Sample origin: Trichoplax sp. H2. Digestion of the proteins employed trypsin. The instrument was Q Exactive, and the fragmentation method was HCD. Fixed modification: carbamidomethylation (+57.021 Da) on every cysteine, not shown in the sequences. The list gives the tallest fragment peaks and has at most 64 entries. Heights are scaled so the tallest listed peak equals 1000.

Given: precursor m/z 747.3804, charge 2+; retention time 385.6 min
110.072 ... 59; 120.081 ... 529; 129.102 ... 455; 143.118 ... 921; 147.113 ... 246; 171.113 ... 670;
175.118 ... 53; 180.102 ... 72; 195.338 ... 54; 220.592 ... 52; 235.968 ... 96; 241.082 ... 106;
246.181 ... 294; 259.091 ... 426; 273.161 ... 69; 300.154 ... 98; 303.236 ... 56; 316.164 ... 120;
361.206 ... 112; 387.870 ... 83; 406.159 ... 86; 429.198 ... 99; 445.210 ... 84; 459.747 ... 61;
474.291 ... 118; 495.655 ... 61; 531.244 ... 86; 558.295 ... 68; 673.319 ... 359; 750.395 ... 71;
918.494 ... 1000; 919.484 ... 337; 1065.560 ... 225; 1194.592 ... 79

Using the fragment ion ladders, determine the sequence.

From precursor m/z 747.3804 and charge 2+, the neutral mass comes to 1492.746 Da.

y ladder (C-terminus first), start = water + proton (19.018):
y1 147.113: +128.095 = K
y2 246.181: +99.068 = V
y3 361.206: +115.025 = D
y4 474.291: +113.085 = L/I
y6 750.395: +276.104 = possibly E + F
y8 918.494: +168.099 = possibly A + P
y9 1065.560: +147.066 = F
y10 1194.592: +129.032 = E
Step from the last y ion to MH+: 299.16 = possibly L/I + W

b ions in order from the N-terminus, measured from a proton (1.007):
b2 171.113: +170.106 = possibly A + V, or G + L/I
b3 300.154: +129.041 = E
b4 429.198: +129.044 = E
b6 673.319: +244.121 = possibly F + P, or L/I + M

The complement of y 918.494 lies 97.05 from b 673.319: P
The complement of y 750.395 lies 71.05 from b 673.319: A

Partial sequence: [170.106 Da]EEFPA[276.104 Da]LDVK. L is written for L/I.

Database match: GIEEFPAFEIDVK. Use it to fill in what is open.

170.106 = GI (calculated 170.106)
276.104 = FE (calculated 276.111)
The peptide's calculated mass is 1492.745 Da.

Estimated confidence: 0.99
Assigned peaks:
147.11,y1
246.18,y2
361.21,y3
474.29,y4
750.40,y6
918.49,y8
459.75,y8(2+)
1065.56,y9
1194.59,y10
171.11,b2
300.15,b3
429.20,b4
673.32,b6
129.10,y1-H2O
143.12,a2
241.08,int(EE-H2O)
259.09,int(EE)
316.16,int(FPA)
406.16,int(EEF)
445.21,int(EFPA)
558.30,int(PAFEI)
120.08,imm. F